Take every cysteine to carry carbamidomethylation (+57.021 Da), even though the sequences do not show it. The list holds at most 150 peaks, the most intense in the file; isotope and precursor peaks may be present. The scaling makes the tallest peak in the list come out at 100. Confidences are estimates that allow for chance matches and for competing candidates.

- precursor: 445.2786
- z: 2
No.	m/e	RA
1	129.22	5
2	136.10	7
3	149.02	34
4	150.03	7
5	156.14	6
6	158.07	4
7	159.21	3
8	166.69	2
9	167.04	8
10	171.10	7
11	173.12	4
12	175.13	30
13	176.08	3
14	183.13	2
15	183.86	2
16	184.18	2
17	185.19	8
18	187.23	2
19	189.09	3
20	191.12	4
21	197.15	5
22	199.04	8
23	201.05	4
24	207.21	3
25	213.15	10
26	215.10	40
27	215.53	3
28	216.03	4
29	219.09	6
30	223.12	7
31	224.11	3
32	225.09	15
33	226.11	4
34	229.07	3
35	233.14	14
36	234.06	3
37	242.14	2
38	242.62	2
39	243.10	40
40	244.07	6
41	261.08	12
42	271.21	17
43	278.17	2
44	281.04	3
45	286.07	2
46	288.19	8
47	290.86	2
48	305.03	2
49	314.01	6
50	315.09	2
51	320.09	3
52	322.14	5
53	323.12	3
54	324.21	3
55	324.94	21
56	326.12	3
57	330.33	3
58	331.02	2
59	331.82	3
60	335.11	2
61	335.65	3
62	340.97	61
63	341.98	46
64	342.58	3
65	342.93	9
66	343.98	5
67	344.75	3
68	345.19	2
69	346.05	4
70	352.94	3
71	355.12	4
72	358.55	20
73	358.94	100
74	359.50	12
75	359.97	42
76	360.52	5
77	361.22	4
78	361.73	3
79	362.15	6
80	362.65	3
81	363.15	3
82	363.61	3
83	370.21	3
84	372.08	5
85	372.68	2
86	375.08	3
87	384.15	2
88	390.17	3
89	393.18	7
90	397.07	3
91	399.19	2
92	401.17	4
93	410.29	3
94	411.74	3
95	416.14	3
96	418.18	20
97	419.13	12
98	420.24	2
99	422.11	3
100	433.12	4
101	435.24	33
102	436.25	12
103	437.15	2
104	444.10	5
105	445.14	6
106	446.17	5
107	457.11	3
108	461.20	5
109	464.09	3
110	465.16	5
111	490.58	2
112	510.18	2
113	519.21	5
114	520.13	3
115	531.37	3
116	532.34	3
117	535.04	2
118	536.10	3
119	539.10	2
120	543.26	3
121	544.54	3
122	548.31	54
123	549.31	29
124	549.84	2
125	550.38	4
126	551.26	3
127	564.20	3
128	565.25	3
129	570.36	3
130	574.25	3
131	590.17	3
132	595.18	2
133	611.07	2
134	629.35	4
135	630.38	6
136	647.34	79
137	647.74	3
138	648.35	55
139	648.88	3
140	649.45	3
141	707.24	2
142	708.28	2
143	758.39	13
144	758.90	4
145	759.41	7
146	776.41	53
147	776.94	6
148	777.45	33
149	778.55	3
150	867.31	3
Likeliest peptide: IEVLFLR (almost certain, 99%)
Mods: none; Monoisotopic mass: 888.5433 Da; Intensity explained: 29%; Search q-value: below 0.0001; From protein: Sulfotransferase (Tery_0274, Q119R8); Residues: 200-206
Annotation: 175.13 = y_1, 215.10 = a_2, 225.09 = b_2-18, 243.10 = b_2, 271.21 = y_2-17, 288.19 = y_2, 418.18 = y_3-17, 435.24 = y_3, 548.31 = y_4, 647.34 = y_5, 758.39 = y_6-18, 776.41 = y_6

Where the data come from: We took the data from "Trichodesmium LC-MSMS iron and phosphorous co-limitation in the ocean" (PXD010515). Sample from Trichodesmium erythraeum IMS101. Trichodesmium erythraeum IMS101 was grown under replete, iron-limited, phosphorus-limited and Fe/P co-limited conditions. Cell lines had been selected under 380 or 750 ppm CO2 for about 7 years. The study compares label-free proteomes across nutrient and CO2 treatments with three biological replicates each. Cleaved with trypsin. Instrument | Orbitrap Fusion. Fragments were measured at unit resolution, so match them within 0.5 m/z.